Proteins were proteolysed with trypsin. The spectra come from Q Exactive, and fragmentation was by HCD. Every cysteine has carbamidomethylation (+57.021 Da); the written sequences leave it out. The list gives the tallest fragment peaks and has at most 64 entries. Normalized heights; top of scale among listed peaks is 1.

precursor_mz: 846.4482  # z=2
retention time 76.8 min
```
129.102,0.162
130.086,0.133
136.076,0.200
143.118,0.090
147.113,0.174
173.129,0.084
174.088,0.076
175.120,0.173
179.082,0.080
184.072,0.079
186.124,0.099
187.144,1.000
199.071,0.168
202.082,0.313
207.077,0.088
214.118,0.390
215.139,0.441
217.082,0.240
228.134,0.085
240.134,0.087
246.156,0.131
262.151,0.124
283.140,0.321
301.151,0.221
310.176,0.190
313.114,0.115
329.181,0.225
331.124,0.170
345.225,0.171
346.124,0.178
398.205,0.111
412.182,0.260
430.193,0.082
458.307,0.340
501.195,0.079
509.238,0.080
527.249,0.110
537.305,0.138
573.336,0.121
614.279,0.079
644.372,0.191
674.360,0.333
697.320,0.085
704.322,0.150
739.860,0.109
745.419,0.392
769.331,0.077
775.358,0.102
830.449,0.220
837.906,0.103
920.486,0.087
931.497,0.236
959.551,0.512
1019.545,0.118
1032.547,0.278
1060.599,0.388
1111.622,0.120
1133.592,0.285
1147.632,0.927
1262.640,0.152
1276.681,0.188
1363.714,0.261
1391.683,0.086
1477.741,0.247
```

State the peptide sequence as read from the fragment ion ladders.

Charge 2+ and m/z 846.4482 put the neutral mass of the precursor at 1690.882 Da.

y fragments, read from the C-terminus, starting with one water and one proton (19.018):
y1 175.120: +156.102 = R
y2 246.156: +71.036 = A
y3 345.225: +99.069 = V
y4 458.307: +113.082 = L/I
y5 573.336: +115.029 = D
y6 644.372: +71.036 = A
y7 745.419: +101.047 = T
y9 959.551: +214.132 = possibly L/I + T (order not shown)
y10 1060.599: +101.048 = T
y11 1147.632: +87.033 = S
y12 1276.681: +129.049 = E
y13 1363.714: +87.033 = S
y14 1477.741: +114.027 = N
Taking the last y ion from MH+ leaves 214.15 = possibly L/I + T (order not shown)

b-ion ladder, read starting at the N-terminus, from a single proton (1.007):
b2 215.139: +214.132 = possibly L/I + T (order not shown)
b3 329.181: +114.042 = N

From these steps alone: {214.132}NSEST{214.132}TADLVAR. L stands for leucine or isoleucine, which have the same mass.

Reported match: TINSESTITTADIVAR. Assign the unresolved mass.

- TI: calculated 214.132, observed 214.132
- IT: calculated 214.132, observed 214.132
Calculated mass 1690.874 Da; observed 1690.882 Da.

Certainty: firm, 99%
Peaks accounted for: 174.088 [internal NS-28], 175.120 [y_1], 184.072 [internal NS-18], 187.144 [a_2], 199.071 [internal SE-18], 202.082 [internal NS], 215.139 [b_2], 217.082 [internal SE], 228.134 [internal IN], 246.156 [y_2], 313.114 [internal NSE-18], 329.181 [b_3], 331.124 [internal NSE], 345.225 [y_3], 398.205 [b_4-18], 458.307 [y_4], 527.249 [b_5-18], 573.336 [y_5], 614.279 [b_6-18], 644.372 [y_6], 745.419 [y_7], 959.551 [y_9], 1060.599 [y_10], 1147.632 [y_11], 1276.681 [y_12], 1363.714 [y_13], 1477.741 [y_14]